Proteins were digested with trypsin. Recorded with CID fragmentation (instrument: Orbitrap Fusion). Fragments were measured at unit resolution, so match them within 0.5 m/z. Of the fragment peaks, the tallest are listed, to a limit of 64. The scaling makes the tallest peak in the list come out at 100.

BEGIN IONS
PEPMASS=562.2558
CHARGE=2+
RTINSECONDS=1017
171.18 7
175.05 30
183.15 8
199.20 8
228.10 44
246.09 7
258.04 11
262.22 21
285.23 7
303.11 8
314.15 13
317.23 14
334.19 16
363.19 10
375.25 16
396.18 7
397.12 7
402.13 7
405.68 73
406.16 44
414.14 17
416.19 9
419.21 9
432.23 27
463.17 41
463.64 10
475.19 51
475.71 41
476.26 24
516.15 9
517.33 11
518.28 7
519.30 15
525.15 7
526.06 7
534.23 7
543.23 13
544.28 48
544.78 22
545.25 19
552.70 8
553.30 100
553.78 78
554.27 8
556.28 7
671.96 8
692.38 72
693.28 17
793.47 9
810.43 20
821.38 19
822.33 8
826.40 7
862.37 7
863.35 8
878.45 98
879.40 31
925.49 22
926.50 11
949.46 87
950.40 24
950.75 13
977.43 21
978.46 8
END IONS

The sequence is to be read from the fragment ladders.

The neutral mass calculated from the precursor m/z 562.2558 and charge 2+ is 1122.497 Da.

y ladder from the C-terminus, baseline water + proton = 19.018:
y2 262.22: +243.20 = a gap that fits D + K/Q, or E + N, or G + W, or R + S (order open)
y3 375.25: +113.03 = L/I
y4 476.26: +101.01 = T
y6 692.38: +216.12 = a gap that fits D + T, or E + S (order open)
y7 821.38: +129.00 = E
y8 878.45: +57.07 = G
y9 949.46: +71.01 = A
From the last y ion up to MH+: 174.04 = a mass that would fit S + S

Reading from the N-terminal end, the b series starts at a proton (1.007):
b2 175.05: +174.04 = a mass that would fit S + S
b3 246.09: +71.04 = A
b4 303.11: +57.02 = G
b5 432.23: +129.12 = E
b(n) 862.37: +430.14 = residues left unassigned
b(n) 977.43: +115.06 = D
The gap from the last b ion to the whole peptide (MH+, less water) is 128.06, which corresponds to K/Q

The steps fix [174.04]AGE[216.12]TLD(K/Q), where a mass stands for residues that they leave open. Any L could be I.

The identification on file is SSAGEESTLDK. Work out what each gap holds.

Gap 174.04 -> SS (174.064)
Gap 216.12 -> ES (216.075)
Whole peptide: calculated 1122.504 Da, measured 1122.497.

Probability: 99%
Peak annotations:
precursor-H2O^2 553.30
y8 878.45
y9 949.46
y6 692.38
y9^2 475.19
b3-H2O 228.10
y8 isotope 879.40
b2 175.05
b5 432.23
y9 isotope 950.40
y4 476.26
y2 262.22
b10 977.43
y7 821.38
y6 isotope 693.28
b5-H2O 414.14
y3 375.25
b6-H2O 543.23
b4 303.11
y7 isotope 822.33
b10 isotope 978.46
b9 862.37
b4-H2O 285.23
b3 246.09